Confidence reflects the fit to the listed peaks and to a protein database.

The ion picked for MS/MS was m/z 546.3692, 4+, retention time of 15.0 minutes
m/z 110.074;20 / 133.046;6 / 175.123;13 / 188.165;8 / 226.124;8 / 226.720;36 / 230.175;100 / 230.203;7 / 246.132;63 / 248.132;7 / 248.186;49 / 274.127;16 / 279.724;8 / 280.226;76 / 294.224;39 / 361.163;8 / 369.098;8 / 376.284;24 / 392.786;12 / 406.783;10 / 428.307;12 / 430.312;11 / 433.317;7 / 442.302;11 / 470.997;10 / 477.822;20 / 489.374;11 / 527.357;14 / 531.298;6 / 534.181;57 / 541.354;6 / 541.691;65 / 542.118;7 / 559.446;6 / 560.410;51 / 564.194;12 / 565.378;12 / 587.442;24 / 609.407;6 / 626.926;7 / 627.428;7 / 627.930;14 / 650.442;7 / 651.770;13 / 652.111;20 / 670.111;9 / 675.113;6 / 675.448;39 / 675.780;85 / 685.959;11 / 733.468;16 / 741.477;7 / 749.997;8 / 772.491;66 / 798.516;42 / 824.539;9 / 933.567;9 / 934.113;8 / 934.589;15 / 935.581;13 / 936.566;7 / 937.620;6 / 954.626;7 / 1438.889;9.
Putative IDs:
- [TMT6plex]-K[TMT6plex]PQAAVK[TMT6plex]PDALK[TMT6plex] (prob. 99%)
Modified residues: a TMT 6/10/11-plex tag on the N-terminus, a TMT 6/10/11-plex tag on K1, a TMT 6/10/11-plex tag on K7 and a TMT 6/10/11-plex tag on K12
Share of listed intensity explained: 42%
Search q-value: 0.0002
Observed mass: 2181.448 Da
Fragment annotation:
m/z 110.074;20 unassigned / 133.046;6 unassigned / 175.123;13 unassigned / 188.165;8 unassigned / 226.124;8 unassigned / 226.720;36 unassigned / 230.175;100 cleaved tag / 230.203;7 unassigned / 246.132;63 unassigned / 248.132;7 unassigned / 248.186;49 unassigned / 274.127;16 unassigned / 279.724;8 unassigned / 280.226;76 unassigned / 294.224;39 b1^2 / 361.163;8 unassigned / 369.098;8 unassigned / 376.284;24 y1 / 392.786;12 unassigned / 406.783;10 b3^2 / 428.307;12 unassigned / 430.312;11 unassigned / 433.317;7 unassigned / 442.302;11 b4^2 / 470.997;10 b7^3 / 477.822;20 b5^2 / 489.374;11 y2 / 527.357;14 b6^2 / 531.298;6 unassigned / 534.181;57 unassigned / 541.354;6 unassigned / 541.691;65 b9^3 / 542.118;7 prec-NH3^4 / 559.446;6 a1 / 560.410;51 y3 / 564.194;12 unassigned / 565.378;12 y6^2 / 587.442;24 b1 / 609.407;6 unassigned / 626.926;7 unassigned / 627.428;7 unassigned / 627.930;14 unassigned / 650.442;7 y8^2 / 651.770;13 unassigned / 652.111;20 unassigned / 670.111;9 unassigned / 675.113;6 unassigned / 675.448;39 unassigned / 675.780;85 unassigned / 685.959;11 y9^2 / 733.468;16 unassigned / 741.477;7 y10-NH3^2 / 749.997;8 unassigned / 772.491;66 y5 / 798.516;42 y11^2 / 824.539;9 PQAAVK[TMT6plex] internal / 933.567;9 unassigned / 934.113;8 unassigned / 934.589;15 unassigned / 935.581;13 unassigned / 936.566;7 unassigned / 937.620;6 unassigned / 954.626;7 unassigned / 1438.889;9 unassigned.

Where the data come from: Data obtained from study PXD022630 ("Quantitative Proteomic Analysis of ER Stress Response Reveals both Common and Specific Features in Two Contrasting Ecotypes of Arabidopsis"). The sample was obtained from Arabidopsis thaliana. Experimental condition: material: whole seedlings. Digestion enzyme: trypsin. MS/MS on Q Exactive, fragmentation by HCD.